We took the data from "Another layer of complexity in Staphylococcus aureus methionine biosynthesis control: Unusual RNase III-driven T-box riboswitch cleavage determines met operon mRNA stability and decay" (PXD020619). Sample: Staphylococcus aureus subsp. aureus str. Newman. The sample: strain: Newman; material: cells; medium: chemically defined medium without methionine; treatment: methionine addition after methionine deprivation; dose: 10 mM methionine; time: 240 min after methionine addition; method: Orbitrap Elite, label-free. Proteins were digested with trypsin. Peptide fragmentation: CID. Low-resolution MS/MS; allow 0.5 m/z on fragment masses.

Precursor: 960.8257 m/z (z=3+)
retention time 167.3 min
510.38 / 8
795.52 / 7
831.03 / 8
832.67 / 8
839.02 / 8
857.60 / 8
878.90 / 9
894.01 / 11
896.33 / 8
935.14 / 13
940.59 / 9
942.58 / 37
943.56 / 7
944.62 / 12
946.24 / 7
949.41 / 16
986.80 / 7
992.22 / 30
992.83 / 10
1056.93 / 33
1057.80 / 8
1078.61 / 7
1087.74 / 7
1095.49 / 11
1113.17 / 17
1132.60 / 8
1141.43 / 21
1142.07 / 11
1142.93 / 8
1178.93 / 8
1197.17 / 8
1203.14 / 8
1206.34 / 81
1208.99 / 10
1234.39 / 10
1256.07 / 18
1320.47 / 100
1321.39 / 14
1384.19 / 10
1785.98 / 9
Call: IQEVEGLEVVAVN[Deamidated]DLTDDDMLAHLLK
P(correct): 0.75
Next best: another sequence or form (0.25)
Matched peaks: 510.38: y4; 940.59: y8; 857.60: y15(2+); 942.58: y17(2+); 992.22: y18(2+); 1056.93: y19(2+); 1113.17: y20(2+); 1206.34: y22(2+); 1256.07: y23(2+); 1320.47: y24(2+); 1384.19: y25(2+); 1132.60: y21-18(2+); 1197.17: y22-18(2+); 1078.61: b10-18; 1141.43: y21(2+) or b21-18(2+)